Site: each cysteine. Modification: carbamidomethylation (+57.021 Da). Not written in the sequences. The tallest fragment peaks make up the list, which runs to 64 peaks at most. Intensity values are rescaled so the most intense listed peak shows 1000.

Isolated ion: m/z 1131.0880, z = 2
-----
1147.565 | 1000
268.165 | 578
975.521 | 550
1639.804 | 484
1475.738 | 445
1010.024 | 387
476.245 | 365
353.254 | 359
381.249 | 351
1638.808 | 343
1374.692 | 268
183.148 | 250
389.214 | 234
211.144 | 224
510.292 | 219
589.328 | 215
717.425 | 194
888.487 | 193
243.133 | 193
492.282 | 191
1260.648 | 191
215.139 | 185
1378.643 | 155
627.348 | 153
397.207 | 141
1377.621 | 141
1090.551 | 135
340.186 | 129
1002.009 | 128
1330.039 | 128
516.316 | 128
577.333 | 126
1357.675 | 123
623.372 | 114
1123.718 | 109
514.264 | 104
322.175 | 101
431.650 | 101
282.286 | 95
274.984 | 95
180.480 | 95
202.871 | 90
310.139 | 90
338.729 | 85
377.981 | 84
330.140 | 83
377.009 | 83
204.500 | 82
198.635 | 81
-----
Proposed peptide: ELPLGIYTNIGDSGNKLSGGQK - high
Formula: C98H161N27O34; Bonds covered: 15 of 21; Taxon: Flavobacterium johnsoniae; Measured neutral mass: 2260.161 Da
Peak labels:
183.148 internal LP-CO
211.144 internal LP
215.139 a2
243.133 b2
268.165 internal PLG
322.175 b3-H2O
330.140 internal SGGQ
340.186 b3
381.249 internal LPLG
389.214 y4
476.245 y5
492.282 b5-H2O
510.292 b5
589.328 y6
623.372 b6
717.425 y7
888.487 y9
975.521 y10
1010.024 y20++
1090.551 y11
1147.565 y12
1260.648 y13
1357.675 y14-NH3
1374.692 y14
1475.738 y15
1638.808 y16
1639.804 y16 iso1

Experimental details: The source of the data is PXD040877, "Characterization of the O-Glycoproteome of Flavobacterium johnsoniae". The sample under study is from Flavobacterium johnsoniae UW101. The sample: strain: UW101; extract: SDS-PAGE gel bands, trypsin digest. Protease for the digest: trypsin. These spectra were measured on Orbitrap Fusion Lumos.